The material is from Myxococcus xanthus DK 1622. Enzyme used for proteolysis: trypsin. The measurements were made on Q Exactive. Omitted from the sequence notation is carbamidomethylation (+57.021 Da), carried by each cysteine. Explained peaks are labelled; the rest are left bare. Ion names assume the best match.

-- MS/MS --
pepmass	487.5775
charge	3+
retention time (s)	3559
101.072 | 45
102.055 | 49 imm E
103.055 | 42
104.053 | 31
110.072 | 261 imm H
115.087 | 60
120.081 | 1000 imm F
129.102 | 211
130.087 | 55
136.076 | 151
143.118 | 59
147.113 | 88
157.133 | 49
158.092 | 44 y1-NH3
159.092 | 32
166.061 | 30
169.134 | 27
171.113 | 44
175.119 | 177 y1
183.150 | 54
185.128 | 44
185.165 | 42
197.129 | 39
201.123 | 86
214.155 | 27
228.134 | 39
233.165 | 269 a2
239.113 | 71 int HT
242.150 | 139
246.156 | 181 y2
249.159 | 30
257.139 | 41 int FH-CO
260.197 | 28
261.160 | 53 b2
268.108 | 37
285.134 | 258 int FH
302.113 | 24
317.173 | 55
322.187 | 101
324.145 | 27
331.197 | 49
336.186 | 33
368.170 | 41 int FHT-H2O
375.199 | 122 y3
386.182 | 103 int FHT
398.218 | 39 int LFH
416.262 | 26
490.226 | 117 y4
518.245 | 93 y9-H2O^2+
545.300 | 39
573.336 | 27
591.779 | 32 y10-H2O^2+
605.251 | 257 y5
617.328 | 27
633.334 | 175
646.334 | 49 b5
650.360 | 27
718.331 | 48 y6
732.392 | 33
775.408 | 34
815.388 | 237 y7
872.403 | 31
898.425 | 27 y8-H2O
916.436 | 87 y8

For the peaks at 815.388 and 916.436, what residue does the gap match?
The step is 101.048; threonine (T) has residue mass 101.048 and matches it.

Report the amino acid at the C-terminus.
R, that is, arginine.

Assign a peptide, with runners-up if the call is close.
FLFHTPIDDEAR
Reliability: high, 99%

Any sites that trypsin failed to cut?
None present.

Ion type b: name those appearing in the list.
b2 and b5.

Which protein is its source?
Cytochrome P450 family protein (MXAN_0683, Q1DEH2), residues 169 to 180; number of other genes with the same peptide: 1.

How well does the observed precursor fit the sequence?
The calculated m/z equals 487.5771; accordingly, the error equals +0.7 ppm.